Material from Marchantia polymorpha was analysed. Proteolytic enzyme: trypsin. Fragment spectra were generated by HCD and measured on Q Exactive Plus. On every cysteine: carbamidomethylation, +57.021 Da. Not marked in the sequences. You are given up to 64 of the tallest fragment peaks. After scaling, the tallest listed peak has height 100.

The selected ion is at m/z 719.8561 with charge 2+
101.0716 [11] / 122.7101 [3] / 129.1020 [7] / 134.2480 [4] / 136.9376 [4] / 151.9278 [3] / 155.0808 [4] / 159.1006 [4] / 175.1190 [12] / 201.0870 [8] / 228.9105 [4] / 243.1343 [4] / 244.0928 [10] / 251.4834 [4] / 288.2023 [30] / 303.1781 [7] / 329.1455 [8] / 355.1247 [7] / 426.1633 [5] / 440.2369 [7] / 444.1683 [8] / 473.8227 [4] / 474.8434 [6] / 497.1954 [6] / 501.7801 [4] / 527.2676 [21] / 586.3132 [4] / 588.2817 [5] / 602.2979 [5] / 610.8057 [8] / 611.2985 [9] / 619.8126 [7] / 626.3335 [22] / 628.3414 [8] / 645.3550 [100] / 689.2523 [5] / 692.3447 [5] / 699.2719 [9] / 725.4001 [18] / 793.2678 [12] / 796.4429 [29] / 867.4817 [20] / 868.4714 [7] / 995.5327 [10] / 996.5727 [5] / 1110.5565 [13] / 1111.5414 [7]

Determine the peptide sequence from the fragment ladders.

With a charge of 2+, the precursor at m/z 719.8561 amounts to 1437.698 Da as a neutral molecule.

The y ions, taken from the C-terminus, build up from water plus a proton (19.018):
y1 175.1190: +156.1012 = R
y2 303.1781: +128.0591 = Q
y3 440.2369: +137.0588 = H
y4 527.2676: +87.0307 = S
y5 626.3335: +99.0659 = V
y6 725.4001: +99.0666 = V
y7 796.4429: +71.0428 = A
y8 867.4817: +71.0388 = A
y9 995.5327: +128.0510 = Q
y10 1110.5565: +115.0238 = D
Beyond the last y ion, up to the whole peptide (MH+): 328.15 = a gap, left open

b ladder from the N-terminus, baseline proton = 1.007:
b2 201.0870: +200.0797 = possibly A + E
b3 329.1455: +128.0585 = Q
b4 444.1683: +115.0228 = D

What the steps support is [200.0797 Da]QDQAAVVSHQR; they leave the rest open.

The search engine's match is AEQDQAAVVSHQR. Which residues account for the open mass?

200.0797 = AE (calculated 200.080)
Peptide mass: 1437.696 Da (calculated).

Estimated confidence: 0.99
Interpreted peaks:
101.0716	immonium Q
175.1190	y1
201.0870	b2
244.0928	QD internal
303.1781	y2
329.1455	b3
426.1633	b4-H2O
440.2369	y3
444.1683	b4
527.2676	y4
610.8057	y11-H2O^2+
611.2985	y11-NH3^2+
619.8126	y11^2+
626.3335	y5
725.4001	y6
796.4429	y7
867.4817	y8
995.5327	y9
1110.5565	y10